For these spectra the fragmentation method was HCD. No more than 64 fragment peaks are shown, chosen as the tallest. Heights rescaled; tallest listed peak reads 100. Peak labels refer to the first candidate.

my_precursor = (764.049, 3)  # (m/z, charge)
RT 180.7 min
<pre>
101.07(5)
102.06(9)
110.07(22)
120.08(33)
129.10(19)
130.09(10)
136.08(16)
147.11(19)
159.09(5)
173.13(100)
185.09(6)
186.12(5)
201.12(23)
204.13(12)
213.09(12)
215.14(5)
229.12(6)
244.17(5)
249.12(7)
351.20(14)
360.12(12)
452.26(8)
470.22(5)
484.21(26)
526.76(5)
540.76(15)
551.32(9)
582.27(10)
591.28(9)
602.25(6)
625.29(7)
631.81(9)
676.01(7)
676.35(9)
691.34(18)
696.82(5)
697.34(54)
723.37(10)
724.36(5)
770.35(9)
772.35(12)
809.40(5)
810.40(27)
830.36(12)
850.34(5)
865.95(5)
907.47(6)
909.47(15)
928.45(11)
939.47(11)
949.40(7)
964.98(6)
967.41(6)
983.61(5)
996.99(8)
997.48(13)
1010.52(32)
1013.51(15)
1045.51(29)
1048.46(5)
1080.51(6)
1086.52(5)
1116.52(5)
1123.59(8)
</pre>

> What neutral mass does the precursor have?
Subtract 1.00728 from the m/z and multiply the result by 3: 2289.125 Da.

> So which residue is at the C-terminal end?
Lysine [K].

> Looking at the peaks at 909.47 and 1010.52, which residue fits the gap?
The two peaks differ by 101.05; this matches threonine (T), residue mass 101.05.

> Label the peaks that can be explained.
y1 = 147.11 | y2 = 204.13 | y3 = 351.20 | y5 = 551.32 | y7 = 723.37 | y8 = 810.40 | y9 = 909.47 | y10 = 1010.52 | y11 = 1123.59 | y15++ = 809.40 | y16++ = 865.95 | y17++ = 939.47 | y18++ = 996.99 | y19++ = 1045.51 | y19+++ = 697.34 | b2 = 201.12 | b12++ = 691.34 | y1-H2O = 129.10 | y1-NH3 = 130.09 | y2-H2O = 186.12 | y17-CH4SO++ = 907.47 | y18-CH4SO++ = 964.98 | y19-CH4SO++ = 1013.51 | b11-H2O++ = 631.81 | a2 = 173.13 | int(PD-CO) = 185.09 | int(PD) = 213.09 | int(LT) = 215.14 | int(LD) = 229.12 | int(TF) = 249.12 | int(PDM[+15.9949]) = 360.12 | int(PDM[+15.9949]LE) = 602.25 | Imm-E = 102.06 | Imm-H = 110.07 | Imm-F = 120.08 | y18++ isotope = 997.48

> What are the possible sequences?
{"SIPDM[+15.9949]LELDHLTVSGDVTFGK": "99%"}